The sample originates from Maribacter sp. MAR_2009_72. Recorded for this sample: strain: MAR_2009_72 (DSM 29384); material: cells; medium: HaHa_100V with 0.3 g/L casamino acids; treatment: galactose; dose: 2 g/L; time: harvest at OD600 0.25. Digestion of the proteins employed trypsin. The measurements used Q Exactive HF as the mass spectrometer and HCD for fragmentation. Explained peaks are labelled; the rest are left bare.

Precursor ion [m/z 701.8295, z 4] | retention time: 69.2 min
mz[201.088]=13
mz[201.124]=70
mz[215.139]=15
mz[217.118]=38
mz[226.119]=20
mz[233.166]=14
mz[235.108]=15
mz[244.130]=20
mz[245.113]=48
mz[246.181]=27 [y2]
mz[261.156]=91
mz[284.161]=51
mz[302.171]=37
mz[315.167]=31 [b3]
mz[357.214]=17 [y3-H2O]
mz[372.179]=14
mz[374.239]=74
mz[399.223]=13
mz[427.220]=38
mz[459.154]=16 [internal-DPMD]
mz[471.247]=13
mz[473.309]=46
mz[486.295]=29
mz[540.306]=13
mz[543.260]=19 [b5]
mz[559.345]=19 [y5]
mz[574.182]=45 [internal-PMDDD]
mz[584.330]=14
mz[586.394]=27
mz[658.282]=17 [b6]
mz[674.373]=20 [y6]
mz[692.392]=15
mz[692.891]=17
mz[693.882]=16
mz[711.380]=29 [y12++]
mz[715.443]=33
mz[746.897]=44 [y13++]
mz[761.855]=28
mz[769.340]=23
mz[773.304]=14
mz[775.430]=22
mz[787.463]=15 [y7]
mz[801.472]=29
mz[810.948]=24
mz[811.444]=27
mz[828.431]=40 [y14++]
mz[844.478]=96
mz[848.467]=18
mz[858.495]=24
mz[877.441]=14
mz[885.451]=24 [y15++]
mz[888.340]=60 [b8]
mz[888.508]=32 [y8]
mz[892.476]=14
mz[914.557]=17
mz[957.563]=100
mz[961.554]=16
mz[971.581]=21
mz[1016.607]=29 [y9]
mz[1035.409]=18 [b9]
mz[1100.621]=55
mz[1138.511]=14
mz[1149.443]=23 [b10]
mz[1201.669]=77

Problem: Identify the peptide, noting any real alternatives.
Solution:
- KADPMDDDFNYAEEFKTLDLAEVK (0.99)

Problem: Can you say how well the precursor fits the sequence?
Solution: The deviation from the calculated m/z of 701.8297 is -0.3 ppm.